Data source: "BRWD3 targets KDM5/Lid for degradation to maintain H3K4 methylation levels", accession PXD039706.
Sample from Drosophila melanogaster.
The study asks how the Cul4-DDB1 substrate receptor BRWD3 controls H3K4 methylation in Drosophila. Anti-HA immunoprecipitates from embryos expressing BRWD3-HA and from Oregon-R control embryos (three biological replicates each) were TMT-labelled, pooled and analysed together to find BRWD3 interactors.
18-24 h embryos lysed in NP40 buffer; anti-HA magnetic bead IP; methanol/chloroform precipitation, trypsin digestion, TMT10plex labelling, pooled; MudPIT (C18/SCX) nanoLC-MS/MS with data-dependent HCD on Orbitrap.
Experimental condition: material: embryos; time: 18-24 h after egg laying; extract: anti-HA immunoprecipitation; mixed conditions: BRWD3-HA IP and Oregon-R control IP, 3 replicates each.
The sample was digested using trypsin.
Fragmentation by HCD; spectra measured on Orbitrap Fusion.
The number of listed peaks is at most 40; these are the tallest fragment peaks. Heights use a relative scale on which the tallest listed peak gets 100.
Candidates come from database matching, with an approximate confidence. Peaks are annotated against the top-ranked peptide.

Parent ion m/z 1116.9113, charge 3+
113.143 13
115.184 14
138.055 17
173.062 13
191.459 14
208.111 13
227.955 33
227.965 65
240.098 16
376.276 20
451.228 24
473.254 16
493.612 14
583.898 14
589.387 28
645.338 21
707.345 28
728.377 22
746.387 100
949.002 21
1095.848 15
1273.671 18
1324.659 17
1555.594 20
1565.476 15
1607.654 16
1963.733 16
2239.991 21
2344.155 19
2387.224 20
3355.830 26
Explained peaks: 376.276 (y1 +K(+229.16)) | 589.387 (y3 +NV) | 1273.671 (y9) | 949.002 (y15++) | 473.254 (b2 +(+229.16)-EN) | 645.338 (b4 +AT) | 746.387 (b5 +T) | 1324.659 (b10) | 728.377 (b5-H2O) | 451.228 (internal PPQQ) | 707.345 (internal PPQQQQ)
Top candidate: (+229.16)-ENATTPPQQQQPPLSQTLNNNNDNVK(+229.16) - fairly high, 90%
Mods: a TMT 6/10/11-plex tag on the N-terminus and a TMT 6/10/11-plex tag on K26
Elemental formula: C135[13C]8H232N40[15N]2O50
Monoisotopic mass: 3347.7112 Da
Error: +0.3 ppm
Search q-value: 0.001
Observed mass: 3347.712 Da
Stretches of unproven order: E1-N2, A3-T4, P6-Q10, P12-T17, L18-D23, N24-V25